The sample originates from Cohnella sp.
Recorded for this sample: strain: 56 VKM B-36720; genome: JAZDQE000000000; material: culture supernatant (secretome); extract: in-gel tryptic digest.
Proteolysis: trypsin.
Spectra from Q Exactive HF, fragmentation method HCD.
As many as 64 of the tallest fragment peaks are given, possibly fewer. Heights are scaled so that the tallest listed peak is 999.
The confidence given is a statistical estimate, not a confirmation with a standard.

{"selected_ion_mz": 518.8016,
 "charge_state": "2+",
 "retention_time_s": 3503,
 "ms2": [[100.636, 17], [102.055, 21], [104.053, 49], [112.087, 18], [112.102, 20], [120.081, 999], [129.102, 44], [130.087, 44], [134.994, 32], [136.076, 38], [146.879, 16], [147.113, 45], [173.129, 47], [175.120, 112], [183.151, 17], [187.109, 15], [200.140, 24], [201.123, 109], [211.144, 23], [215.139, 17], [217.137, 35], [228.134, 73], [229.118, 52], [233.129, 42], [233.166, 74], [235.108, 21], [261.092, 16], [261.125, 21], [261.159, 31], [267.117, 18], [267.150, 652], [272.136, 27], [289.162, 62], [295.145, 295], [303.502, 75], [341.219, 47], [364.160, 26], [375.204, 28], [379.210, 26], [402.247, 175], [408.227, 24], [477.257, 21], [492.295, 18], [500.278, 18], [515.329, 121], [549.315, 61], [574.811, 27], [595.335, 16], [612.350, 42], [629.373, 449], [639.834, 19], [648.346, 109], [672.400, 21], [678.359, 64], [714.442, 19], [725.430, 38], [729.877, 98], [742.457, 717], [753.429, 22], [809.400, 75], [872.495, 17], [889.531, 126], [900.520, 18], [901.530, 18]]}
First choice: FFLNLINR
Confidence in the match: 0.99
Other contenders: none found
Modifications: none; Formula: C50H77N13O11; Calculated monoisotopic mass: 1035.5866 Da; Intensity explained: 73%; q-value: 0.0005; Protein: Undecaprenyl-diphosphatase (uppP, A0ABT6TT93); Position in protein: 261-268; Precursor neutral mass: 1035.589 Da
Peaks accounted for:
ion	m/z
y1	175.120
y2	289.162
y3	402.247
y4	515.329
y5	629.373
y6	742.457
y7	889.531
b2	295.145
b3	408.227
y2-NH3	272.136
y5-NH3	612.350
y6-NH3	725.430
y7-NH3	872.495
a2	267.150
internal LN-CO	200.140
internal LN	228.134
internal FL-CO	233.166
internal FL	261.159
internal LNL	341.219
internal FLN	375.204
immonium R-NH3	112.087
immonium F	120.081